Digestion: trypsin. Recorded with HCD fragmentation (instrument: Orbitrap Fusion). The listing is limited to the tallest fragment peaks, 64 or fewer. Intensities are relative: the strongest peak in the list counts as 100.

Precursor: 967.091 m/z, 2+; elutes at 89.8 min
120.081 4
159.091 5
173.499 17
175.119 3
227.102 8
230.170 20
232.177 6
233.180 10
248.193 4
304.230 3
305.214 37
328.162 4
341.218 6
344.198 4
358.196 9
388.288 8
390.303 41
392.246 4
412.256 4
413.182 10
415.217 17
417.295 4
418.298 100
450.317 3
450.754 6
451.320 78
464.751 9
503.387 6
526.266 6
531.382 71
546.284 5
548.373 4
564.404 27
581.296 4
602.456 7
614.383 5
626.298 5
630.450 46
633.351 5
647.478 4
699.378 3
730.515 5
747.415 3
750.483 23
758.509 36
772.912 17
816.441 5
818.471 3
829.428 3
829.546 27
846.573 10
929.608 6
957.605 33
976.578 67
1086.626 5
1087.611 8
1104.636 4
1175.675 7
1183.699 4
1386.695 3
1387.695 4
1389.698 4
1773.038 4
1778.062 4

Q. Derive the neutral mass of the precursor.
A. 1932.167 Da, the result of (m/z minus 1.00728) times 2.

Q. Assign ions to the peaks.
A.
- y1 +K[TMTpro], 451.320
- y2 +L, 564.404
- y3 +W, 750.483
- y5 +PE, 976.578
- y6 +Q, 1104.636
- y7 +A, 1175.675
- b1 +[TMTpro]-I, 418.298
- b2 +I, 531.382
- b3 +V, 630.450
- b4 +Q, 758.509
- b5 +A, 829.546
- b6 +Q, 957.605
- b8 +PE, 1183.699
- y6-H2O, 1086.626
- y6-NH3, 1087.611
- a1, 390.303
- a2, 503.387
- a3, 602.456
- a4, 730.515
- a6, 929.608
- PE internal, 227.102
- QAQ internal, 328.162
- IVQ internal, 341.218
- IVQA internal, 412.256
- PEW internal, 413.182
- PEWL internal, 526.266
- Imm-W, 159.091
- whole tag, 305.214

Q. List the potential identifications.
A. [TMTpro]-IIVQAQPEWLK[TMTpro] - very strong

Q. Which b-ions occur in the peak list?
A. b1, b2, b3, b4, b5, b6 and b8.